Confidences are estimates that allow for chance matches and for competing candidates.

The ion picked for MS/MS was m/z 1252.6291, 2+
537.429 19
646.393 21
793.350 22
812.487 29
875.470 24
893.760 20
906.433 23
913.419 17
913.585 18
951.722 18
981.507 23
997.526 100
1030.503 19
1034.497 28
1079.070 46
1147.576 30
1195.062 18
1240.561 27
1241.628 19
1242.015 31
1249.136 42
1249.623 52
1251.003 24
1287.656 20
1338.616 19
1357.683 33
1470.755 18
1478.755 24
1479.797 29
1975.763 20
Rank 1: FAEYPNALQIALFLDNM(ox)QYVK
Estimated confidence: fairly confident, 90%
Modifications: oxidation on M17
Theoretical neutral mass: 2503.2457 Da
Precursor mass error: -0.8 ppm
Share of listed intensity explained: 41%
Bonds covered: 8 of 20
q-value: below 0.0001
Residues whose order the peaks leave open: F1-E3, P5-A7, A11-F13, D15-K21
Labelled peaks:
793.35: b7+
906.43: b8+
913.42: y7+
997.53: y17++
1034.50: b9+
1079.07: y18++
1147.58: b10+
1357.68: y11+
1470.76: y12+
1478.76: b13+

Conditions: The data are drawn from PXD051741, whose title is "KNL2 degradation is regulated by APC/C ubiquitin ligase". The sample material stems from Arabidopsis thaliana. Peptides were generated by digestion with trypsin. Acquisition instrument: maXis.